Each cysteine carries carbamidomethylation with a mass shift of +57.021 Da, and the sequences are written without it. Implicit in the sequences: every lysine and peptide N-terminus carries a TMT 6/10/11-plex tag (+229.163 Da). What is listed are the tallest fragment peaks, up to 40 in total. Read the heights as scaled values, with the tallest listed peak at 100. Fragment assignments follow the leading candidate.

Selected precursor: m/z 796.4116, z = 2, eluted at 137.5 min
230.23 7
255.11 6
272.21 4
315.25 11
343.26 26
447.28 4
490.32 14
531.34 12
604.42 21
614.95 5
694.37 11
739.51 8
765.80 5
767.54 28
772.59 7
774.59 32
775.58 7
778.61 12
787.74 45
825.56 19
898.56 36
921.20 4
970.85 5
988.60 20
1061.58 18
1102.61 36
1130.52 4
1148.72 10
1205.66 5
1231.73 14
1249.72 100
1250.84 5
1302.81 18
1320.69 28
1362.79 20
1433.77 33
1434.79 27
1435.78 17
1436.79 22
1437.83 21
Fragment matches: 272.21 = y2; 531.34 = y5; 694.37 = y6; 825.56 = y7; 988.60 = y8; 1102.61 = y9; 490.32 = b2; 604.42 = b3; 767.54 = b4; 898.56 = b5; 1061.58 = b6; 1148.72 = b7; 1320.69 = b9; 255.11 = y2-NH3; 1130.52 = b7-H2O; 1231.73 = b8-H2O; 1302.81 = b9-H2O; 315.25 = a1; 739.51 = a4; 343.26 = y3 or b1; 1249.72 = y10 or b8; 787.74 = parent-H2O++
Sequence: LFNYMYSTAPR
Conf.: very strong
Theoretical neutral mass: 1590.8067 Da | Bond coverage: 7 of 10 | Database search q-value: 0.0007

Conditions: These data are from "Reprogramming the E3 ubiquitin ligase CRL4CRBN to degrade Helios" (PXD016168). The sample is from Homo sapiens. Sample conditions: run type: fraction series; strain: Jurkat; material: cells; health: T-cell acute lymphoblastic leukemia cell line; time: 4 hours; tmt channels: vehicle (DMSO) x3, ALV1 1 µM, ALV2 1 µM; fraction: 18. Protein digestion was performed with trypsin. Peptides were fragmented with CID and the spectra were recorded on Orbitrap Fusion Lumos. Fragment tolerance: 0.5 m/z.